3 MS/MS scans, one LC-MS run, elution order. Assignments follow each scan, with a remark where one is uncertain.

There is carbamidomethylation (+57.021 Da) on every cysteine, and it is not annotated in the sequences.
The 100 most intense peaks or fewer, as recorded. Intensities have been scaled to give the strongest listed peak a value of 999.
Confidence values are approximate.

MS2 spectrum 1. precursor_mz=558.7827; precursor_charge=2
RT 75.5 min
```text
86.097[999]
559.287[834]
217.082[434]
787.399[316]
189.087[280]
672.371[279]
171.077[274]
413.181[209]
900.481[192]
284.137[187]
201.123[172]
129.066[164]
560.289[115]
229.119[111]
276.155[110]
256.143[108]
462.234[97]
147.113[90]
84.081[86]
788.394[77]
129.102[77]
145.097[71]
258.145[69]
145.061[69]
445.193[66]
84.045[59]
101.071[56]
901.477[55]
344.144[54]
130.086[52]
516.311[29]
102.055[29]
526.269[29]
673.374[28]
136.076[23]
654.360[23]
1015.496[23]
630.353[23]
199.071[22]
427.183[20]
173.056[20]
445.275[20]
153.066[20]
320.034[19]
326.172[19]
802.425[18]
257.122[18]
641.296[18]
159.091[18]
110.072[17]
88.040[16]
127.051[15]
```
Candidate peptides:
1. TDIDLPWEK (0.99)
Elemental formula: C51H77N11O17
Peak annotations: 84.045 is imm(E-H2O) | 84.081 is imm(K-NH3) | 86.097 is imm(L/I) | 88.040 is imm(D) | 102.055 is imm(E) | 129.102 is y1-H2O | 130.086 is y1-NH3 | 147.113 is y1 | 159.091 is imm(W) | 189.087 is a2 | 199.071 is b2-H2O | 201.123 is internal-DI-CO | 217.082 is b2 | 229.119 is internal-DI | 256.143 is internal-PW-CO | 258.145 is y2-H2O | 276.155 is y2 | 284.137 is internal-PW | 326.172 is internal-DLP | 344.144 is internal-DID | 413.181 is internal-PWE | 427.183 is b4-H2O | 445.193 is b4 | 462.234 is y3 | 526.269 is internal-LPWE | 654.360 is y5-H2O | 672.371 is y5 | 673.374 is y5 13C | 787.399 is y6 | 900.481 is y7 | 901.477 is y7 13C

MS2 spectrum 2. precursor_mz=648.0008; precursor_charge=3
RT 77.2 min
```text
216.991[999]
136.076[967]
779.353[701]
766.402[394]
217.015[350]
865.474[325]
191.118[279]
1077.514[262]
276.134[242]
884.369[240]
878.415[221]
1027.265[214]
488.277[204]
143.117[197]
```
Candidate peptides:
1. KETAAYDVAQVLQSAGYK (0.60)
Peak annotations: 136.076 is imm(Y) | 766.402 is y7 | 779.353 is b7 | 865.474 is y8 | 878.415 is b8 | 1077.514 is b10

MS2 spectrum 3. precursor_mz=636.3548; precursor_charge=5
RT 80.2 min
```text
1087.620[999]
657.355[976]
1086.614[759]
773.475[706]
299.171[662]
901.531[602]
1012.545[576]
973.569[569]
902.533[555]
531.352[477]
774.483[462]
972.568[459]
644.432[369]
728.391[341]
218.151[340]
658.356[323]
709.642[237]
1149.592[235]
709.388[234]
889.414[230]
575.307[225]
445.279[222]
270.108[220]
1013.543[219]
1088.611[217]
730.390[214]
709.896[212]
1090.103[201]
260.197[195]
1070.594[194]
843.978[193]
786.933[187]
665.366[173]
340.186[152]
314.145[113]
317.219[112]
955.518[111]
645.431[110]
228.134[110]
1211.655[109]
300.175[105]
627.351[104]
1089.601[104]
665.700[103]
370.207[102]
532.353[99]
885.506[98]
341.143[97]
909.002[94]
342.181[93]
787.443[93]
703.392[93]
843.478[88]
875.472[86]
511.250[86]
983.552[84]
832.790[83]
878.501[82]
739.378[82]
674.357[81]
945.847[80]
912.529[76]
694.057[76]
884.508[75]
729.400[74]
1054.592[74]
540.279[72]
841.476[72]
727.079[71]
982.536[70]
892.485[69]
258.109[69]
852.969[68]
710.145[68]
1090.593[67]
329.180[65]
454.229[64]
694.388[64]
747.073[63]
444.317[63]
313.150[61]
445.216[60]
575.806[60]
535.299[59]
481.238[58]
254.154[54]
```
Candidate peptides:
1. VIMPLENPKREDGPLIILHGNLAPDGAVAK (0.90)
Elemental formula: C142H237N39O41S
Peak annotations: 218.151 is y2 | 228.134 is internal-GAV | 270.108 is internal-DGP | 317.219 is y3 | 329.180 is y7 2+ | 340.186 is internal-PLE | 341.143 is internal-ENP | 342.181 is internal-IMP | 445.279 is y5 | 454.229 is internal-PLEN | 511.250 is internal-PDGAVA | 575.307 is y12 2+ | 575.806 is y12 2+ 13C | 657.355 is y7 | 658.356 is y7 13C | 665.366 is b6-H2O | 728.391 is y8 | 729.400 is y8 13C | 841.476 is y9 | 875.472 is y25 3+ | 878.501 is y18 2+ | 955.518 is y10 | 1012.545 is y11 | 1013.543 is y11 13C | 1149.592 is y12
Likely interfering peptide: AINAQEISALIK/2 at m/z 635.87, with 260.197 is y2 | 299.171 is b3 | 370.207 is b4 | 444.317 is y4 | 531.352 is y5 | 644.432 is y6 | 773.475 is y7 | 901.531 is y8 | 972.568 is y9 | 1086.614 is y10

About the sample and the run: The sample comes from Streptococcus mutans serotype C. Streptococcus mutans wild type and deletion mutants of sortase A and the 4'-phosphopantetheinyl transferase Sfp were compared. These runs are the proteomes of cytoplasmic membrane preparations from each strain. The design tests how the gene deletions change the membrane proteome. Conditions of this sample: material: cytoplasmic membrane; medium: Terleckyj defined medium; genotype: sfp deletion. Proteins were proteolysed with trypsin. Mass spectrometer: Q Exactive HF.